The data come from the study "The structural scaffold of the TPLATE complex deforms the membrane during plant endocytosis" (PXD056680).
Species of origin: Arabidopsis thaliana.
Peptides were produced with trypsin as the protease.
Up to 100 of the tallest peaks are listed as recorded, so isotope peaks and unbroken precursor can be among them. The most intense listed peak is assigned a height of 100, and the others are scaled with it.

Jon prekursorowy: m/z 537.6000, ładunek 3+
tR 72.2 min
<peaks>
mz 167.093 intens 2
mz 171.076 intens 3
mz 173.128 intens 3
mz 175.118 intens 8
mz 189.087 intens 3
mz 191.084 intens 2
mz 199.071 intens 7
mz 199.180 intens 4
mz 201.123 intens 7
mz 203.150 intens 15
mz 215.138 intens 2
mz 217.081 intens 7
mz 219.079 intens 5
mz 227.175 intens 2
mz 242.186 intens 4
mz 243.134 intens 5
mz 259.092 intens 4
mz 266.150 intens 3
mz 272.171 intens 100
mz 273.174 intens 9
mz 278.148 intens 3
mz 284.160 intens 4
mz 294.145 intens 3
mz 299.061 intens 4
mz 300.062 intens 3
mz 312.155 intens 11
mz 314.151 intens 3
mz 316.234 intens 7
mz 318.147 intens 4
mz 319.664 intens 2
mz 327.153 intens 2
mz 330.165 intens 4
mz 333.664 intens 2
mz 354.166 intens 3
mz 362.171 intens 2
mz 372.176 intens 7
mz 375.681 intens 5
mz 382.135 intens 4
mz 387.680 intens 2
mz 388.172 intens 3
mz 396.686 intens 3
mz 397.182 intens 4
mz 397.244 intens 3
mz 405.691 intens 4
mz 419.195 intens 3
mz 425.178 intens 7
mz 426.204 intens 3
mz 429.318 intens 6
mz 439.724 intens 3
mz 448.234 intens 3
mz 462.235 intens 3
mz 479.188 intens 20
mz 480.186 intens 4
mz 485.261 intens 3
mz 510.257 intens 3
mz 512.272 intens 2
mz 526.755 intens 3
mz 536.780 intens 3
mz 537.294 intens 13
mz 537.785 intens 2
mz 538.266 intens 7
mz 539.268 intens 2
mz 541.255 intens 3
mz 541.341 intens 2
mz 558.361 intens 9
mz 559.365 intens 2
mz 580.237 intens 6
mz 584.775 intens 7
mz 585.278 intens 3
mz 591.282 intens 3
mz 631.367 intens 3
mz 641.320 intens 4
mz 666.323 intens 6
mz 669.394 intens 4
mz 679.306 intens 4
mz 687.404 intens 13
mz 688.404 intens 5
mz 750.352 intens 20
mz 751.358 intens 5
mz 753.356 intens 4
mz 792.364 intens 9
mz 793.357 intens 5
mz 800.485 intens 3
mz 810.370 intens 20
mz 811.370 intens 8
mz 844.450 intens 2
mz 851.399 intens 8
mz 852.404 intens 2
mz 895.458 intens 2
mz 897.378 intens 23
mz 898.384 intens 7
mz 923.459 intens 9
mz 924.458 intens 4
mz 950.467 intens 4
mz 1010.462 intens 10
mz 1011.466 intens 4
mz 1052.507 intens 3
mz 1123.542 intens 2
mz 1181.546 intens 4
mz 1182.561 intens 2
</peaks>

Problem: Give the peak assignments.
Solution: 175.118 y(1) | 189.087 a(2) | 199.071 b(2)-H2O | 217.081 b(2) | 272.171 y(2) | 273.174 y(2)+i | 312.155 b(3)-H2O | 318.147 y(5)-H2O²⁺ | 327.153 y(5)²⁺ | 330.165 b(3) | 375.681 y(6)²⁺ | 382.135 int. HED | 419.195 int. SMVT | 426.204 y(7)²⁺ | 479.188 int. PHED | 512.272 b(5)-H2O | 541.255 y(9)²⁺ | 584.775 y(10)²⁺ | 585.278 y(10)²⁺+i | 641.320 y(11)²⁺ | 750.352 y(6) | 751.358 y(6)+i | 851.399 y(7) | 852.404 y(7)+i | 950.467 y(8)

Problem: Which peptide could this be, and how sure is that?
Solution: ESILSMVTPHEDPR (very strong)

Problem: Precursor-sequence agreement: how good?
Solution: The calculated m/z comes out at 537.5996, for an error of +0.7 ppm.